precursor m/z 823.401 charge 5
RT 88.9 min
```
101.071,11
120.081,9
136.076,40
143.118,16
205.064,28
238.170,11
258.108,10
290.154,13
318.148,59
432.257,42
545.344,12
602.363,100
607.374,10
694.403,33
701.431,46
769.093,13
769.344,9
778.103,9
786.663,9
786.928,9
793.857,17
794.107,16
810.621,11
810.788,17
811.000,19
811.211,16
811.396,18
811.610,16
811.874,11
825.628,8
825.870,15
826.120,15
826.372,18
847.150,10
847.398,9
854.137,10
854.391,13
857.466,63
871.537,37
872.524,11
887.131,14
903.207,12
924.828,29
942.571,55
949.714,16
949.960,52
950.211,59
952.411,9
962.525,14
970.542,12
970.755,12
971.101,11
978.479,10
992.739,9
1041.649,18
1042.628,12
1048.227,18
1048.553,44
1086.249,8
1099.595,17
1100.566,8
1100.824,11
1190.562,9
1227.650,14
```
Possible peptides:
* M(ox)GIGMAEFLDKHVTSEQEWDKYC(cam)HYVAGLVGIGLSR 85%
* anything else 15%
Calculated monoisotopic mass: 4111.9594 Da; Bond coverage: 9 of 35; Protein match: Squalene synthase (FDFT1, P37268); Species: Homo sapiens; Neutral mass: 4111.969 Da
Fragment assignments:
101.071,imm(Q)
120.081,imm(F)
136.076,imm(Y)
205.064,b2
290.154,a3
318.148,b3
432.257,y4
545.344,y5
602.363,y6
701.431,y7
871.537,y9
942.571,y10
1041.649,y11

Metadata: The sample analysed here came from Homo sapiens. Sample details: strain: Jurkat; extract: K-GG peptide immunoprecipitation; method: SILAC triple labelling (light/medium/heavy), basic reversed-phase fractionation; fraction: basic reversed-phase fraction 1. For digestion, trypsin was used. Fragmentation method: HCD.